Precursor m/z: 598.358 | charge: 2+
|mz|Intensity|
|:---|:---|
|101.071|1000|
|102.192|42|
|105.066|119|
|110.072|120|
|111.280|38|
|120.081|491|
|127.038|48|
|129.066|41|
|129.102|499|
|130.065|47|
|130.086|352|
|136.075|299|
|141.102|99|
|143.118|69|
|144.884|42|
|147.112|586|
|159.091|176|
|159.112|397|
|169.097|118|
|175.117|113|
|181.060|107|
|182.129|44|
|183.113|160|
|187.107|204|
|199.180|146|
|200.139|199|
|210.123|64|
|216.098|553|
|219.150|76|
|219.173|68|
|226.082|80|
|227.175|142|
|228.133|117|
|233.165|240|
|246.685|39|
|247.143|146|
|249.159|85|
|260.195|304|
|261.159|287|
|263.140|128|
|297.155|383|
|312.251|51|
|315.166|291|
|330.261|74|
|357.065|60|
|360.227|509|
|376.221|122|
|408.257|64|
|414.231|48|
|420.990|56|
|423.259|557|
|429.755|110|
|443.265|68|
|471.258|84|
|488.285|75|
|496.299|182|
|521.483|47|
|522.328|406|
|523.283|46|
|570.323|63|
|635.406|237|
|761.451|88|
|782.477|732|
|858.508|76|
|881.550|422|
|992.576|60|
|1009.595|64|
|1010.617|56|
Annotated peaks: immonium Q at 101.071, immonium F at 120.081, y1-H2O+ at 129.102, y1-NH3+ at 130.086, immonium Y at 136.075, y1+ at 147.112, a2+ at 159.112, b2-H2O+ at 169.097, b2+ at 187.107, internal QV-CO at 200.139, internal SQ at 216.098, internal VF-CO at 219.150, internal QV at 228.133, internal FI-CO at 233.165, internal VF at 247.143, y2+ at 260.195, internal FI at 261.159, internal VY at 263.140, b3-H2O+ at 297.155, b3+ at 315.166, internal VFI at 360.227, internal IVY at 376.221, b4+ at 414.231, y3+ at 423.259, internal QVFI at 488.285, y4+ at 522.328, y5+ at 635.406, y6+ at 782.477, y7+ at 881.550, y8-NH3+ at 992.576, y8+ at 1009.595
Candidates, best first:
1. VSQVFIVYLK, probability 99%
Modified residues: none; Calculated monoisotopic mass: 1194.7012 Da; Bonds covered: 8 of 9; Protein: Vacuolar protein sorting-associated protein 1 (DASC09_013730, A0AAV5QIS5); Position in protein: 472-481; Observed mass: 1194.701 Da

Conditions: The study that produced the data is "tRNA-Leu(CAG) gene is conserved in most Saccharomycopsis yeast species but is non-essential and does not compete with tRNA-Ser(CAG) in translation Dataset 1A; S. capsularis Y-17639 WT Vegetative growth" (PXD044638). Species: Saccharomycopsis capsularis. Experimental condition: strain: NRRL Y-17639; genotype: wild type; material: cells; medium: YPD agar; time: vegetative growth, 3 days. The proteins underwent trypsin digestion. The instrument was Q Exactive. Processing: isotope clusters collapsed and converted to charge 1; other peaks left as measured.